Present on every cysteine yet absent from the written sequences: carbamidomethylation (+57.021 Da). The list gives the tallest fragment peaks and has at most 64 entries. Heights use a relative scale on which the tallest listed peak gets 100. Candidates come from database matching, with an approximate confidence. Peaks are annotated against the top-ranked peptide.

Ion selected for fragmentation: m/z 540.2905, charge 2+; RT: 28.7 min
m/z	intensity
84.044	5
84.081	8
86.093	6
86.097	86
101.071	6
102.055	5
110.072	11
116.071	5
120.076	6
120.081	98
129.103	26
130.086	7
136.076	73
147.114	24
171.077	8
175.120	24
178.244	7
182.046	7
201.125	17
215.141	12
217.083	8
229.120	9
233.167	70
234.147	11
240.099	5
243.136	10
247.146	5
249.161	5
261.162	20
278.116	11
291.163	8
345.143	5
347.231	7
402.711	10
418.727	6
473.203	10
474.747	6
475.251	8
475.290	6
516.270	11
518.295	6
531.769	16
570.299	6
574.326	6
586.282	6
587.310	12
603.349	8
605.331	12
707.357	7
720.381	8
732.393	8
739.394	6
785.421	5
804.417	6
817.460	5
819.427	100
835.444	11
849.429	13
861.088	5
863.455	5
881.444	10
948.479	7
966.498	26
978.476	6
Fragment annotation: 84.044: immonium E-H2O; 84.081: immonium K-NH3; 86.097: immonium L/I; 101.071: immonium Q; 102.055: immonium E; 120.081: immonium F; 129.103: y1-H2O; 130.086: y1-NH3; 147.114: y1; 201.125: internal LS; 217.083: internal SE; 233.167: a2; 234.147: y2; 261.162: b2; 345.143: internal SEQ; 347.231: y3; 473.203: internal SEQQ; 474.747: y8-H2O(2+); 475.290: y4; 603.349: y5; 732.393: y6; 819.427: y7; 948.479: y8-H2O; 966.498: y8
Assignment: LFSEQQLSK (0.99)
Chemical formula: C48H78N12O16
Calculated mass: 1078.5659 Da
Precursor mass error: +0.5 ppm
Share of listed intensity explained: 59%
Measured neutral mass: 1078.566 Da
Order taken from the database: none

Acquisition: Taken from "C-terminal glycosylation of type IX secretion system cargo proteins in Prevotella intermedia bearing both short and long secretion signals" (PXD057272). The sample derives from Prevotella intermedia ATCC 25611 = DSM 20706. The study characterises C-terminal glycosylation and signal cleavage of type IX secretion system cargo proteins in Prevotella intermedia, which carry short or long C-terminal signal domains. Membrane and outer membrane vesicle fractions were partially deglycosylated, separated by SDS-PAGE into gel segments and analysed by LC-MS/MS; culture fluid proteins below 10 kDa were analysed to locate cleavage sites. Conditions of this sample: strain: ATCC 25611; medium: brain-heart infusion and tryptic soy broth with hemin, vitamin K and cysteine; time: 24 h growth. Digestion protease: trypsin. MS instrument: Orbitrap Fusion Lumos.